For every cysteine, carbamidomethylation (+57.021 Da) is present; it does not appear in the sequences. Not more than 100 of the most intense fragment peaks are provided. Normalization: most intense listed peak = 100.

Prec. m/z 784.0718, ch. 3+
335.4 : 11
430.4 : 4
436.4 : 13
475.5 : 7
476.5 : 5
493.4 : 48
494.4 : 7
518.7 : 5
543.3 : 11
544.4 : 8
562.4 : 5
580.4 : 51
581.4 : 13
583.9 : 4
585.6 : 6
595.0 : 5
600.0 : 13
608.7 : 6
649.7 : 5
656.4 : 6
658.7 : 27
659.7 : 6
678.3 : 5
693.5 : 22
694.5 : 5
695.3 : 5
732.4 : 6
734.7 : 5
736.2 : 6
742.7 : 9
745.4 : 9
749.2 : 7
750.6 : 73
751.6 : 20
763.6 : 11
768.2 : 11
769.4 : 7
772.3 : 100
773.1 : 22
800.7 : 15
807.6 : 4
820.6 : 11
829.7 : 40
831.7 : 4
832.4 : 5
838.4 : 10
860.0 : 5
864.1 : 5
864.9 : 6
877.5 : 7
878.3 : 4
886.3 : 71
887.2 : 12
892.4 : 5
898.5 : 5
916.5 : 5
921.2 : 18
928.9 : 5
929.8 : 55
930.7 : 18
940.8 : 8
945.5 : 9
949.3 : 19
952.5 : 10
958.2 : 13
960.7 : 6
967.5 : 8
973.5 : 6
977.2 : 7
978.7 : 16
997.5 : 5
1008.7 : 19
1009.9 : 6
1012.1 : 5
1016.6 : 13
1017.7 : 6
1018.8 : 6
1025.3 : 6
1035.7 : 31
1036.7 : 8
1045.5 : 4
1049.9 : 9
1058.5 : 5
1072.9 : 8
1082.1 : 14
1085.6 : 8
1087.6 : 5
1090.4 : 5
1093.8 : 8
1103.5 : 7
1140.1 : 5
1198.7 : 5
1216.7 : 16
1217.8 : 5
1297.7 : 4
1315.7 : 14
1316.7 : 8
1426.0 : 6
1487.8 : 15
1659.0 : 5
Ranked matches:
- GLGSDLDSSLASLVGN(+0.98)LGISGTTSK (0.95)
Formula: C98H168N26O40
Matched intensity: 57%
Backbone bonds with an ion: 16 of 24
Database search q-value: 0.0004
Source protein: Clathrin coat assembly protein AP180 (Snap91, Q61548)
Location: 750-774
Neutral mass: 2349.194 Da
Identified fragments:
335.4: y3
436.4: y4
493.4: y5
580.4: y6
693.5: y7
750.6: y8
978.7: y10
1035.7: y11
430.4: b5
543.3: b6
745.4: b8
832.4: b9
945.5: b10
1016.6: b11
1216.7: b13
1315.7: b14
658.7: b14++
1487.8: b16
829.7: b18++
886.3: b19++
929.8: b20++
958.2: b21++
1008.7: b22++
562.4: y6-H2O
960.7: y10-H2O
1085.6: b12-H2O
1198.7: b13-H2O
600.0: b13-H2O++
820.6: b18-H2O++
949.3: b21-H2O++
494.4: y5 13C
581.4: y6 13C
751.6: y8 13C
1036.7: y11 13C
1217.8: b13 13C
1316.7: b14 13C

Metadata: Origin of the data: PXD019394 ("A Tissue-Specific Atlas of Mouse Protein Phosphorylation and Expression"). Source species: Mus musculus. Digestion enzyme: trypsin. Fragmentation by CID; spectra measured on LTQ Orbitrap. Low-resolution MS/MS; allow 0.5 m/z on fragment masses.